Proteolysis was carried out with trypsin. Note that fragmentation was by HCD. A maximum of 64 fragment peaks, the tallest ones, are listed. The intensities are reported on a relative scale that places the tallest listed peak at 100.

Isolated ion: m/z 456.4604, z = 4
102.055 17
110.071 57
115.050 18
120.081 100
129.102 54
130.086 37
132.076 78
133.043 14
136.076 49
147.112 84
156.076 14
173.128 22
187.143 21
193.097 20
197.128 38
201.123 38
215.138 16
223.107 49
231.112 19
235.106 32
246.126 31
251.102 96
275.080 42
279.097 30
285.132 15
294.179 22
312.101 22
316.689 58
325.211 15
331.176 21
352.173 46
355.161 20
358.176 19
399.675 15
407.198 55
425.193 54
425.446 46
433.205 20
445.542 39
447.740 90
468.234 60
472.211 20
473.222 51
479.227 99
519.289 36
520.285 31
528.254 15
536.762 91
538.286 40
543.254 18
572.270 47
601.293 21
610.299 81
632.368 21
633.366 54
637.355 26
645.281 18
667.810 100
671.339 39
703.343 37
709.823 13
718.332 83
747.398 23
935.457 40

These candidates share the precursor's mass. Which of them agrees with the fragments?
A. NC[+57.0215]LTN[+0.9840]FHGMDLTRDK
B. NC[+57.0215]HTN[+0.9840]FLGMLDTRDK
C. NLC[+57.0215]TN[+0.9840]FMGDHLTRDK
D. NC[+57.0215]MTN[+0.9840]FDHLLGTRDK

NC[+57.0215]LTN[+0.9840]FHGMDLTRDK (A). Matched b and y ions by option: 16 for A, 6 for B, 12 for C and 3 for D.

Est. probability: 99%
Fragment matches: 147.112 y1; 519.289 y4; 632.368 y5; 316.689 y5^2; 747.398 y6; 935.457 y8; 468.234 y8^2; 536.762 y9^2; 358.176 y9^3; 610.299 y10^2; 407.198 y10^3; 667.810 y11^2; 445.542 y11^3; 718.332 y12^2; 479.227 y12^3; 275.080 b2; 129.102 y1-H2O; 130.086 y1-NH3; 528.254 y9-NH3^2; 601.293 y10-H2O^2; 709.823 y12-NH3^2; 187.143 int. LT-CO; 197.128 int. LT-H2O; 215.138 int. LT; 285.132 int. FH; 110.071 imm(H); 120.081 imm(F); 133.043 imm(C(cam))